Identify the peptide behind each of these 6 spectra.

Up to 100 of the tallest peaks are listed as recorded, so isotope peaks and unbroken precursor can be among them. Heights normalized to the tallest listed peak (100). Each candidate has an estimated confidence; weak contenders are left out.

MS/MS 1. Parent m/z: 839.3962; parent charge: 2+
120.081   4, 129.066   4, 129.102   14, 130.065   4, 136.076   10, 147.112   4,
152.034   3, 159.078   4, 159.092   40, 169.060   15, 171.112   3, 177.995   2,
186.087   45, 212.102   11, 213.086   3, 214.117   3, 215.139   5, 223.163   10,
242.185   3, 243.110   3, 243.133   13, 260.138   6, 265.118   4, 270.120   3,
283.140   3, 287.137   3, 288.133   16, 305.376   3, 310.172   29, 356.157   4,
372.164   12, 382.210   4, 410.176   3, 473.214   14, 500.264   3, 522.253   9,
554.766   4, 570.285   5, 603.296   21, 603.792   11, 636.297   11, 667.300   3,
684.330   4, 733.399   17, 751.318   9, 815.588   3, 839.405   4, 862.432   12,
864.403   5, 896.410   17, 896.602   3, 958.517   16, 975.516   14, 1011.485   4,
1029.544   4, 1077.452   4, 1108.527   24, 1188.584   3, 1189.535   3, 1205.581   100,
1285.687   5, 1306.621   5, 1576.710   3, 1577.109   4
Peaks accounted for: y1 = 147.112; y2 = 310.172; y4 = 522.253; y5 = 636.297; y6 = 751.318; y7 = 864.403; y8 = 1011.485; y9 = 1108.527; y9^2+ = 554.766; y10 = 1205.581; y10^2+ = 603.296; y11 = 1306.621; b2 = 186.087; b3 = 372.164; b4 = 473.214; y1-H2O = 129.102; b2-NH3 = 169.060; int(NP) = 212.102; int(PD) = 213.086; int(WT-CO) = 260.138; int(WT) = 288.133; int(PPFIDN) = 684.330; imm F = 120.081; imm Y = 136.076; imm W = 159.092
Suggested sequence: GQWTPPFIDNPDYK
Conf.: 99%

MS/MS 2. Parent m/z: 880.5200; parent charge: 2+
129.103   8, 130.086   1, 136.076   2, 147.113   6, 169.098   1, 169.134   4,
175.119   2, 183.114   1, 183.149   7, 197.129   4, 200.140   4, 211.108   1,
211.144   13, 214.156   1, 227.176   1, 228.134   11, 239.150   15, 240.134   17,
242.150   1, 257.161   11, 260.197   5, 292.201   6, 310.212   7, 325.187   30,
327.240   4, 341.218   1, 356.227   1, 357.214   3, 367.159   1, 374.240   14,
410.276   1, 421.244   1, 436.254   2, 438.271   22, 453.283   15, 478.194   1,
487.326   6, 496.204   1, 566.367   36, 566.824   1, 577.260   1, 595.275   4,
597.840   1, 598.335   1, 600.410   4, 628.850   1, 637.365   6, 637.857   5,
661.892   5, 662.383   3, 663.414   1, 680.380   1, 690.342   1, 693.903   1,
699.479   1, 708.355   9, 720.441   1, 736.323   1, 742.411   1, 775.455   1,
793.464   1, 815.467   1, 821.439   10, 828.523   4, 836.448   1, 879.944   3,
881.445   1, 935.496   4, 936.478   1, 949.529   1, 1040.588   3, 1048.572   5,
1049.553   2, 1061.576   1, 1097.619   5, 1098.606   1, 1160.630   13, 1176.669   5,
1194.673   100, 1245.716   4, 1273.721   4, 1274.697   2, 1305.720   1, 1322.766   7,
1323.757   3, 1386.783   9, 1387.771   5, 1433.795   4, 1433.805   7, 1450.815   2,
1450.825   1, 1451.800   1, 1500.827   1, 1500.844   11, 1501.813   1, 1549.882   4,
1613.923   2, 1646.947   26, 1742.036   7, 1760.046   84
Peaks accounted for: y1 = 147.113; y2 = 260.197; y3 = 374.240; y4 = 487.326; y5 = 600.410; y6 = 699.479; y7 = 828.523; y9 = 1040.588; y10 = 1097.619; y11 = 1194.673; y11^2+ = 597.840; y12 = 1322.766; y12^2+ = 661.892; y13 = 1450.815; y14 = 1549.882; y14^2+ = 775.455; y15 = 1646.947; b2 = 211.144; b3 = 310.212; b4 = 438.271; b5 = 566.367; b6 = 663.414; b7 = 720.441; b11 = 1160.630; b12 = 1273.721; b12^2+ = 637.365; b13^2+ = 693.903; b14 = 1500.844; b15 = 1613.923; y1-H2O = 129.103; y1-NH3 = 130.086; y3-H2O = 356.227; y3-NH3 = 357.214; y11-H2O = 1176.669; y13-NH3 = 1433.795; y15-NH3^2+ = 815.467; b3-H2O = 292.201; b4-NH3 = 421.244; b12-NH3^2+ = 628.850; b14-NH3^2+ = 742.411; a2 = 183.149; a4 = 410.276; a12 = 1245.716; int(PV-CO) = 169.134; int(PV) = 197.129; int(VQ-CO) = 200.140; int(LI) = 227.176; int(VQ) = 228.134; int(QK) = 257.161; int(PVQ) = 325.187; int(LIN) = 341.218; int(PGPD) = 367.159; int(PVQK) = 453.283; int(PGPDE) = 496.204; int(PGPDEV) = 595.275
Suggested sequence: IPVQKPGPDEVLINIK
Conf.: 99%

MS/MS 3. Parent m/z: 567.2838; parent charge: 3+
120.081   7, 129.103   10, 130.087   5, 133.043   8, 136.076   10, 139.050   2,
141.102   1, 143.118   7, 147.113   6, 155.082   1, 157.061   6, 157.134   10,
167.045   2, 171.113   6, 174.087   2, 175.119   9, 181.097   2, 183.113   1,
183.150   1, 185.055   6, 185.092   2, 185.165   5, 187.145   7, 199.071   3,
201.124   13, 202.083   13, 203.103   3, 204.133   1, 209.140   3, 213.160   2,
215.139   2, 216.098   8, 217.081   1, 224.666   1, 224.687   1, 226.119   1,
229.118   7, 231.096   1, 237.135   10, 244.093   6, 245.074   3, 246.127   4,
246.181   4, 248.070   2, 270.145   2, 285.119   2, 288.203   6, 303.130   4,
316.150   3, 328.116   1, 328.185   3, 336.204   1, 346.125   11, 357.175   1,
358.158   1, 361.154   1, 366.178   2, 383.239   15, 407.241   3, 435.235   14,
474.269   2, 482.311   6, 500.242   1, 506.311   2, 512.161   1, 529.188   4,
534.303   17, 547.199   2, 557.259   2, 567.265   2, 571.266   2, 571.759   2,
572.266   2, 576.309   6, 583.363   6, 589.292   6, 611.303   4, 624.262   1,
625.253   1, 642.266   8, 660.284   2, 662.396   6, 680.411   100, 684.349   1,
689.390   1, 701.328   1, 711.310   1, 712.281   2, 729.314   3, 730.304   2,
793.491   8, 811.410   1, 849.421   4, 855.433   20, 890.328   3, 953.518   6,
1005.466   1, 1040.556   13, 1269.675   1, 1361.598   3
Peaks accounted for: y1 = 147.113; y2 = 246.181; y3 = 383.239; y4 = 482.311; y5 = 583.363; y6 = 680.411; y7 = 793.491; y8 = 953.518; y9 = 1040.556; b2 = 202.083; b3 = 303.130; b5 = 547.199; b6 = 660.284; y1-H2O = 129.103; y1-NH3 = 130.087; y6-H2O = 662.396; b2-NH3 = 185.055; b3-H2O = 285.119; b5-H2O = 529.188; b6-H2O = 642.266; b7-H2O = 729.314; b8-NH3 = 890.328; a2 = 174.087; int(LS-H2O) = 183.113; int(LS) = 201.124; int(TE-CO) = 203.103; int(VH-CO) = 209.140; int(NT) = 216.098; int(DL) = 229.118; int(TE) = 231.096; int(VH) = 237.135; int(SC(cam)) = 248.070; int(DLS) = 316.150; int(TED-H2O) = 328.116; int(VHV) = 336.204; int(TED) = 346.125; int(LSC(cam)) = 361.154; int(PTVH) = 435.235; int(PTVHV) = 534.303; imm C(cam) = 133.043
Suggested sequence: SNTEDLSC(cam)LPTVHVK
Conf.: 99%

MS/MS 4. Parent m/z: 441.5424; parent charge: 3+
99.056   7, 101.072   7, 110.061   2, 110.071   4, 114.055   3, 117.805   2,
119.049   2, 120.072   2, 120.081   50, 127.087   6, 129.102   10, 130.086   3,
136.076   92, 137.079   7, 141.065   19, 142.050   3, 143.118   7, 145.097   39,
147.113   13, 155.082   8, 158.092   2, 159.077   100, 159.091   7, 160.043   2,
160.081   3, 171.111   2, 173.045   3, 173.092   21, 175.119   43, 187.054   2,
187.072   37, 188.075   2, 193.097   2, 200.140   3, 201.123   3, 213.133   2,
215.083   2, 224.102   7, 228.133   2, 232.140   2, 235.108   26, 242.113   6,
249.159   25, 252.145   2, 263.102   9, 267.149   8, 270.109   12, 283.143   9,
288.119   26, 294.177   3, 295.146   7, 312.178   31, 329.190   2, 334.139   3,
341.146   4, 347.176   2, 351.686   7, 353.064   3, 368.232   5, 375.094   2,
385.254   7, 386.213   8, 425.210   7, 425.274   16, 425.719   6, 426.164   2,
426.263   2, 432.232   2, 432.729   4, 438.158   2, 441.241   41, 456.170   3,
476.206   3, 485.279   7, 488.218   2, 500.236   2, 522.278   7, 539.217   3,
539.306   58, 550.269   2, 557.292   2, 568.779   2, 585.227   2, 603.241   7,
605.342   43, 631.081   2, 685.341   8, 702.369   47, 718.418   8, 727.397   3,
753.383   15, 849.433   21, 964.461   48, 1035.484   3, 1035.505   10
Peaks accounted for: y1 = 175.119; y2 = 312.178; y3^2+ = 213.133; y4 = 539.306; y5 = 702.369; y5^2+ = 351.686; y6 = 849.433; y7 = 964.461; y8 = 1035.505; y9^2+ = 568.779; b2 = 187.072; b3 = 288.119; y1-NH3 = 158.092; y4-NH3 = 522.278; y5-NH3 = 685.341; b3-H2O = 270.109; b4-H2O = 341.146; b5-H2O = 456.170; b6-H2O = 603.241; a2 = 159.077; int(AT-CO) = 145.097; int(AT-H2O) = 155.082; int(AT) = 173.092; int(NL-CO) = 200.140; int(NL) = 228.133; int(DF-CO) = 235.108; int(DF) = 263.102; int(ADF) = 334.139; int(DFY) = 426.164; imm H = 110.071; imm F = 120.081; imm Y = 136.076; imm Y M+1 = 137.079; a2 M+1 = 160.081; b2 M+1 = 188.075
Suggested sequence: DATADFYNLHR
Conf.: 99%

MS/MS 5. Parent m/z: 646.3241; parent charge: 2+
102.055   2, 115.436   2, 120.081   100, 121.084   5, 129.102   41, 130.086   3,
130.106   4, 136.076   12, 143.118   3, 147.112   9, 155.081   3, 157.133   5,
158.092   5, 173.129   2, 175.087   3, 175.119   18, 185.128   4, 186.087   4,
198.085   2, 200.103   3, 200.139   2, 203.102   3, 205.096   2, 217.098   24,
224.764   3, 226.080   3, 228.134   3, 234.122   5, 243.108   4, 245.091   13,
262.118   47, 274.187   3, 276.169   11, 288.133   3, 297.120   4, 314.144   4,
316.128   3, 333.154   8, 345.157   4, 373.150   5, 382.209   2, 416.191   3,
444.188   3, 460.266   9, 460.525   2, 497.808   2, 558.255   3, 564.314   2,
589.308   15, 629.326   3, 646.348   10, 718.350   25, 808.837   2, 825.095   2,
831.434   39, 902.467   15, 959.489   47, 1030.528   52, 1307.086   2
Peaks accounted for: y1 = 175.119; y2 = 274.187; y3 = 460.266; y4 = 589.308; y5 = 718.350; y6 = 831.434; y7 = 902.467; y8 = 959.489; y9 = 1030.528; b2 = 262.118; b3 = 333.154; y1-NH3 = 158.092; b2-NH3 = 245.091; b3-NH3 = 316.128; b4-NH3 = 373.150; b5-NH3 = 444.188; a2 = 234.122; int(AL-CO) = 157.133; int(AL) = 185.128; int(NA) = 186.087; int(AGA) = 200.103; int(NAG) = 243.108; int(NAGA) = 314.144; int(LEEW) = 558.255; imm E = 102.055; imm F = 120.081; imm F M+1 = 121.084
Suggested sequence: FNAGALEEWVR
Conf.: 99%

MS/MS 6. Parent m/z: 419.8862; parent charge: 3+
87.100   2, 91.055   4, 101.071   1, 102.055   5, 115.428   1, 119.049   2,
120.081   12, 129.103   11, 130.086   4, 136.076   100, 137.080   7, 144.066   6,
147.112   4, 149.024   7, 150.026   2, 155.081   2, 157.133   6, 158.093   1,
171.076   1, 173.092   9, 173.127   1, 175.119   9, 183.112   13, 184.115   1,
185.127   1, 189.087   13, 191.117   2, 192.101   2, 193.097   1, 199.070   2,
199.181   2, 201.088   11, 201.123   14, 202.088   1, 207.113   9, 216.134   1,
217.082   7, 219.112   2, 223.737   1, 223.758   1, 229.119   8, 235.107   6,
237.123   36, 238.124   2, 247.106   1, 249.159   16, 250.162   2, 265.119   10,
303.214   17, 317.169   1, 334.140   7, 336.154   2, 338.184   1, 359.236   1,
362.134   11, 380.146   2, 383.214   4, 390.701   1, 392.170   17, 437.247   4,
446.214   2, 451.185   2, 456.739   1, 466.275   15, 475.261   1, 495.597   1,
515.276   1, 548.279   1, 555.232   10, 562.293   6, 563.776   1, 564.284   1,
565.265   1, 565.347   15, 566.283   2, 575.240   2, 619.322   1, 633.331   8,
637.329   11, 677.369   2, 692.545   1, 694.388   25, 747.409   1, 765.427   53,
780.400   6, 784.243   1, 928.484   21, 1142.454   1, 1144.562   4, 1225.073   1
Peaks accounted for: y1 = 147.112; y2 = 303.214; y3 = 466.275; y4 = 565.347; y5 = 694.388; y6 = 765.427; y6^2+ = 383.214; y7 = 928.484; y8^2+ = 515.276; y9 = 1144.562; b2 = 229.119; y1-H2O = 129.103; y1-NH3 = 130.086; y5-NH3 = 677.369; y6-H2O = 747.409; y9-H2O^2+ = 563.776; a2 = 201.123; int(AE-CO) = 173.092; int(DT-CO) = 189.087; int(DT-H2O) = 199.070; int(AE) = 201.088; int(YA-CO) = 207.113; int(DT) = 217.082; int(YA) = 235.107; int(TY-CO) = 237.123; int(TY-H2O) = 247.106; int(TY) = 265.119; int(TYA) = 336.154; int(DTY-H2O) = 362.134; int(DTY) = 380.146; int(DTYA) = 451.185; int(EVYR) = 548.279; imm E = 102.055; imm Y = 136.076; imm Y M+1 = 137.080; int(TY-CO) M+1 = 238.124
Suggested sequence: LDTYAEVYRK
Conf.: 99%

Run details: Organism(s): Verticillium dahliae JR2. Mycelia grown 2 days in simulated xylem medium in light; GFP-trap pull-down; chloroform-methanol extraction; trypsin digestion with RapiGest; StageTip cleanup; LC-MS/MS on Q Exactive HF (HCD); MaxQuant/Perseus label-free analysis. Proteins were proteolysed with trypsin. MS/MS acquired on Q Exactive HF. Peaks come from MaxQuant's processed lists, in which most multiply charged fragments are given as 1+.